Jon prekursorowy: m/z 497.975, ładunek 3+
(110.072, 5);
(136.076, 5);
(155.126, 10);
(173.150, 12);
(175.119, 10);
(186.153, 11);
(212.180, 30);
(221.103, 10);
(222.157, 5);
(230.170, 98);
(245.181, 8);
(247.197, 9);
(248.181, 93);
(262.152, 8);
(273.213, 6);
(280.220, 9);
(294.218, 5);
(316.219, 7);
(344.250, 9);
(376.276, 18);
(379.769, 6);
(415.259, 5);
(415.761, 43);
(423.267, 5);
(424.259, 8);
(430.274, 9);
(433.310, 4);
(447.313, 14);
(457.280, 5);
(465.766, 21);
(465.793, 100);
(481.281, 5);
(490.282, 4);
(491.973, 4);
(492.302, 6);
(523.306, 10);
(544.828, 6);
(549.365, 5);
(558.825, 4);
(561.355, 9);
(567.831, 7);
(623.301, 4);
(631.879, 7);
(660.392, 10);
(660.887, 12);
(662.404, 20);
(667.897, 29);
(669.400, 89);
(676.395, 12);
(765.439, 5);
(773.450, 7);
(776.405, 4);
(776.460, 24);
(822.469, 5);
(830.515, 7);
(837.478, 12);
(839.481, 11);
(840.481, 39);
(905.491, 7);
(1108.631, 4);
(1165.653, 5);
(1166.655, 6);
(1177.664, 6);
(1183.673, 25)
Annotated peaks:
376.28 → y1+
447.31 → y2+
561.36 → y3+
662.40 → y4+
905.49 → y6+
294.22 → b1++
830.52 → b3+
415.76 → b3++
523.31 → b5++
558.83 → b6++
457.28 → b4-H2O++
491.97 → p-H2O+++
492.30 → p-NH3+++
230.17 → whole tag
Candidates, best first:
* (tmt)-K(tmt)QDTNAK(tmt): secure
Modified residues: a TMT 6/10/11-plex tag on the N-terminus, a TMT 6/10/11-plex tag on K1 and a TMT 6/10/11-plex tag on K7
Chemical formula: C56[13C]12H117N14[15N]3O19
Monoisotopic mass: 1490.9025 Da
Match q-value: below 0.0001

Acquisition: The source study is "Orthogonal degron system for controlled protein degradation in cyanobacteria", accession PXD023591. Species of origin: Synechococcus elongatus PCC 7942 = FACHB-805. Sample conditions: strain: PCC 7942; method: TMT labelling, nanoLC-MS/MS Q Exactive HF-X, HCD DDA; mixed conditions: uninduced, 2 h induced, 4 h induced degron system (3 replicates each). Protein cleavage by trypsin.